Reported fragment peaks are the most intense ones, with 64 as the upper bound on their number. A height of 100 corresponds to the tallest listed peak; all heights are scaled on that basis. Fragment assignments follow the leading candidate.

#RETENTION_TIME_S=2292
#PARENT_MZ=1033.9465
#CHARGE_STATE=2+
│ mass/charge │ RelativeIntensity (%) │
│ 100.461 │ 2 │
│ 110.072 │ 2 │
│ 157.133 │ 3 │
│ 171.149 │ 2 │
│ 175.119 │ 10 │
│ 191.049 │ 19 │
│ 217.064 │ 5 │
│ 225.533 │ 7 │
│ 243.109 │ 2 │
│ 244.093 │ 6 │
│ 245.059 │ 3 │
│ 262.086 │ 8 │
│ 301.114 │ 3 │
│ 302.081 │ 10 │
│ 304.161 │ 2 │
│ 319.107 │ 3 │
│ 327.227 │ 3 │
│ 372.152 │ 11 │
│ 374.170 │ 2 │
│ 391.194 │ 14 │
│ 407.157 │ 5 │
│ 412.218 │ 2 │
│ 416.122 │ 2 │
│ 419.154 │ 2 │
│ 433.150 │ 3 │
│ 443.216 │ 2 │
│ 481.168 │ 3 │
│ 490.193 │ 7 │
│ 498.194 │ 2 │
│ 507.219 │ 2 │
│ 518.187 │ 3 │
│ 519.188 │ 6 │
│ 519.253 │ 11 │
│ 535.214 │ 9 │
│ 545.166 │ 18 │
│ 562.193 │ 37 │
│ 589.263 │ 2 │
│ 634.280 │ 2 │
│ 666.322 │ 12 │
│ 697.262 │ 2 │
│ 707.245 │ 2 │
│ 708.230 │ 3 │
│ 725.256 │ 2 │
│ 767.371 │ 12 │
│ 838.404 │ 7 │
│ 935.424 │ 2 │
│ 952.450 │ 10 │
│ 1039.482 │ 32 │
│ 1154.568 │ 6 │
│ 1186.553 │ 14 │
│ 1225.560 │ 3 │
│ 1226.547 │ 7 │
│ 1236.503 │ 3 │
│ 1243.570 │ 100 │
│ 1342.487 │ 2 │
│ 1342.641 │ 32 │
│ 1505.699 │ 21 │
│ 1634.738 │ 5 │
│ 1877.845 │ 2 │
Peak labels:
m/z 175.119: y1
m/z 191.049: b1
m/z 243.109: int AGN
m/z 244.093: int NE
m/z 262.086: b2
m/z 301.114: int GNE
m/z 304.161: y2
m/z 319.107: b3
m/z 372.152: int AGNE
m/z 374.170: y3-NH3
m/z 391.194: y3
m/z 407.157: int NEY
m/z 416.122: b4-NH3
m/z 433.150: b4
m/z 498.194: b5-CH4SO
m/z 519.253: y4
m/z 545.166: b5-NH3
m/z 562.193: b5
m/z 666.322: y5
m/z 697.262: a6
m/z 707.245: b6-H2O
m/z 708.230: b6-NH3
m/z 725.256: b6
m/z 767.371: y6
m/z 838.404: y7
m/z 935.424: y8-NH3
m/z 952.450: y8
m/z 1039.482: y9
m/z 1186.553: y10
m/z 1225.560: y11-H2O
m/z 1226.547: y11-NH3
m/z 1243.570: y11
m/z 1342.641: y12
m/z 1505.699: y13
m/z 1634.738: y14
Proposed peptide: (carb)-M(ox)AGNEYVGFSNATFQSER (85%)
Mods: carbamylation on the N-terminus and oxidation on M1
Formula: C87H127N25O32S
Error: -0.7 ppm
Matched intensity: 83%
Bond coverage: 17 of 17
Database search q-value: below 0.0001
Taxon: Mus musculus
Order not shown by the fragments: none

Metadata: The sample derives from Mus musculus. Sample details: strain: NIH3T3; material: cell lysate; extract: biotinylated 20(S)-hydroxycholesterol probe pulldown. Enzyme used for proteolysis: trypsin. The technique used to fragment the peptides was HCD.